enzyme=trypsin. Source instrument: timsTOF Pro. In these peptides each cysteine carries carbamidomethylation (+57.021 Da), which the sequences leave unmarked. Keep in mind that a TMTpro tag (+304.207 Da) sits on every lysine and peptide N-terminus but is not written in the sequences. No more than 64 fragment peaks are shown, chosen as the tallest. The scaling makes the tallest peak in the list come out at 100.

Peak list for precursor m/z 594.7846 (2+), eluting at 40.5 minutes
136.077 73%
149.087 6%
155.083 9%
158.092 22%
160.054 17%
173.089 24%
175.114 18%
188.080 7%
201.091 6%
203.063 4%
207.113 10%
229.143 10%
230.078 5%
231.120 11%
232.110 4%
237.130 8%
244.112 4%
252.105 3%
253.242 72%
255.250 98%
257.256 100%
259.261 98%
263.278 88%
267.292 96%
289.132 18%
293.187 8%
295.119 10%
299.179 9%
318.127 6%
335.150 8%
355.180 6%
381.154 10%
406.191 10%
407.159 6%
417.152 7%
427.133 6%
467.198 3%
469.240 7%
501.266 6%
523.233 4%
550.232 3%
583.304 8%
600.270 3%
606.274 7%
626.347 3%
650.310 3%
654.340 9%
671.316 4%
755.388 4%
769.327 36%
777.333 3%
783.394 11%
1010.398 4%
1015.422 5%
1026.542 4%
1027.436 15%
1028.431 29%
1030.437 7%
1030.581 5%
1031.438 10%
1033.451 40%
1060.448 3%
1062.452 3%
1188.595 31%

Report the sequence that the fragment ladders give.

Given a precursor m/z of 594.7846 and a charge of 2+, the neutral mass equals 1187.555 Da.

Starting from water plus a proton (19.018), the y series reads from the C-terminus:
y2 335.150: +316.132 = a gap (could be C(+57.02) + R, in either order)
y3 406.191: +71.041 = A
y5 606.274: +200.083 = a gap (could be A + E, in either order)
y6 769.327: +163.053 = Y
Delta mass, final y ion to intact peptide (MH+): 419.23 = D with the terminal +304.21

b series, reading in from the N-terminus, initial value a proton (1.007):
b2 583.304: +582.297 = a gap (could be D + Y, or F + M, or M + M(+15.99), after taking off the terminal +304.21, in either order)
b3 654.340: +71.036 = A
b4 783.394: +129.054 = E
Beyond the last b ion, up to the whole peptide (MH+, less water): 387.16 = a gap, left open

From these steps alone: DYAEA[316.132].

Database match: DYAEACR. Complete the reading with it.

The gap of 316.132 is C[Carbamidomethyl]R, calculated 316.132.
Its calculated mass is 1187.557 Da, and the precursor gives 1187.555.

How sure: 0.98
Annotation:
335.15	y2
406.19	y3
606.27	y5
769.33	y6
583.30	b2
654.34	b3
783.39	b4
158.09	y1-NH3
318.13	y2-NH3
295.12	y5-NH3(2+)
626.35	a3
755.39	a4
136.08	Y immonium